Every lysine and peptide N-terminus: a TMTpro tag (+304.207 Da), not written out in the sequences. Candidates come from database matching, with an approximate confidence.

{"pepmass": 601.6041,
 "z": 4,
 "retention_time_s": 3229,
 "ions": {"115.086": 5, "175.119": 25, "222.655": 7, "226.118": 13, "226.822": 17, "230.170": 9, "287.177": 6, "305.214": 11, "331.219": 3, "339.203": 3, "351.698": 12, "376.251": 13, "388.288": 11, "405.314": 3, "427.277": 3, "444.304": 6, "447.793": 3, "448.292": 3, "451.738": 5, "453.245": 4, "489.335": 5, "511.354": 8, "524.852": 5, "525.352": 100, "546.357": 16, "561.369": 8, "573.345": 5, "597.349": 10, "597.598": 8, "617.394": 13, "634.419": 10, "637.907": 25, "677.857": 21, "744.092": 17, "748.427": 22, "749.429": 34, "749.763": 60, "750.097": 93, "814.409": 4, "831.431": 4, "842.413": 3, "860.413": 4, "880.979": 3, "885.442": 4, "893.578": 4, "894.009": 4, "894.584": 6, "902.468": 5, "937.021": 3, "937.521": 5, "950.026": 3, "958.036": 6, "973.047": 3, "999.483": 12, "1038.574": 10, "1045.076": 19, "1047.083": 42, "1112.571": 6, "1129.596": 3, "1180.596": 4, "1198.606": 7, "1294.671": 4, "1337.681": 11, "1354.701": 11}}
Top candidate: ALGAKPQINAEEEIRR
Confidence in the match: 99%
Modified residues: only the fixed ones; Chemical formula: C92[13C]14H181N27[15N]4O31; Monoisotopic mass: 2402.3891 Da; Order not shown by the fragments: P6-Q7, I8-N9
Peak identities: 175.119 y1, 331.219 y2, 444.304 y3, 222.655 y3²⁺, 573.345 y4, 287.177 y4²⁺, 351.698 y5²⁺, 831.431 y6, 902.468 y7, 451.738 y7²⁺, 1129.596 y9, 1354.701 y11, 677.857 y11²⁺, 894.009 y12²⁺, 958.036 y14²⁺, 376.251 b1, 489.335 b2, 546.357 b3, 617.394 b4, 525.352 b5²⁺, 637.907 b7²⁺, 427.277 y3-NH3, 814.409 y6-NH3, 885.442 y7-NH3, 999.483 y8-NH3, 1112.571 y9-NH3, 1337.681 y11-NH3, 597.349 parent-NH3⁴⁺, 226.118 int. PQ, 339.203 int. PQI, 453.245 int. PQIN, 561.369 int. GAK, 305.214 whole tag, 597.598 parent-NH3⁴⁺ 13C

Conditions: The sample was digested using trypsin. Mass spectrometer: Orbitrap Fusion Lumos.